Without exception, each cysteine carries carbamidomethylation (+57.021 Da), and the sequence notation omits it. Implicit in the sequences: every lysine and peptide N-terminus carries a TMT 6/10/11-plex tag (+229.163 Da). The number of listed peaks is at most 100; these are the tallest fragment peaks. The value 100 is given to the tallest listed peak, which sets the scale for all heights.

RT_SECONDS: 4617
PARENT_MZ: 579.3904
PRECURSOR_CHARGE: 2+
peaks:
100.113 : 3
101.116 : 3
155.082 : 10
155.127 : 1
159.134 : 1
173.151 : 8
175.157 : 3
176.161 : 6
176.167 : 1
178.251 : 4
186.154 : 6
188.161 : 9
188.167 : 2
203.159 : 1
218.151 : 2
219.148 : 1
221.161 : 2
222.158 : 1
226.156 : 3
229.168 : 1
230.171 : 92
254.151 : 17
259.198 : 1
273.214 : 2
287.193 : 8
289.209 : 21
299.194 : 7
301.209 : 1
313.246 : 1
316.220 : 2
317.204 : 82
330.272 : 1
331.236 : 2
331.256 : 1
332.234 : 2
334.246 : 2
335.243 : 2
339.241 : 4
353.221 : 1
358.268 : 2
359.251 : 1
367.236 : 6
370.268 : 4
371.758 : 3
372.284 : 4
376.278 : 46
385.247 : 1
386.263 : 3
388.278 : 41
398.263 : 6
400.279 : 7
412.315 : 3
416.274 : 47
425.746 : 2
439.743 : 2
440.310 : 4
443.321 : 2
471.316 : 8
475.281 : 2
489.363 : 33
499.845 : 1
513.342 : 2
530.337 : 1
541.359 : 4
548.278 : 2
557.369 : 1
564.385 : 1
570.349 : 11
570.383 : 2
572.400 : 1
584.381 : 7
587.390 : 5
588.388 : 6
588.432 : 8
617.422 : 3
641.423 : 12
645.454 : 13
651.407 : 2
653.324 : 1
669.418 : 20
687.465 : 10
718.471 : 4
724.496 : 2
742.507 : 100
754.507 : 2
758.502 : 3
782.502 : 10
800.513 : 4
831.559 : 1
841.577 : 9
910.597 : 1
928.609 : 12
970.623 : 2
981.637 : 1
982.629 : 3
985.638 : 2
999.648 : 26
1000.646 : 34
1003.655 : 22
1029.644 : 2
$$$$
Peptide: SVPGVLK
Posterior probability: 0.99
Modified residues: only the fixed ones; Elemental formula: C48[13C]8H98N10[15N]2O13; Theoretical neutral mass: 1156.7585 Da; Share of listed intensity explained: 66%; Stretches of unproven order: none
Assignments: int PG at 155.082 | cleaved tag at 230.171 | int VPG at 254.151 | a1 at 289.209 | b1 at 317.204 | int VPGV at 353.221 | y1-H2O at 358.268 | y1-NH3 at 359.251 | int PGVL at 367.236 | y5^2+ at 371.758 | y1 at 376.278 | a2 at 388.278 | b2-H2O at 398.263 | b2 at 416.274 | y2 at 489.363 | b4 at 570.349 | precursor-H2O^2+ at 570.383 | y3 at 588.432 | a5 at 641.423 | y4 at 645.454 | b5-H2O at 651.407 | b5 at 669.418 | y5 at 742.507 | a6 at 754.507 | b6 at 782.502 | y6 at 841.577

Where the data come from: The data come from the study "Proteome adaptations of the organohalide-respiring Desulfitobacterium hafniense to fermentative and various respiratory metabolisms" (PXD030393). The material is from Desulfitobacterium hafniense DCB-2. The sample: strain: DCB-2; material: cells; extract: OFF-Gel peptide fraction; fraction: 12. Proteins were cut into peptides with trypsin. Note that the data were acquired on Orbitrap Fusion Lumos with HCD fragmentation.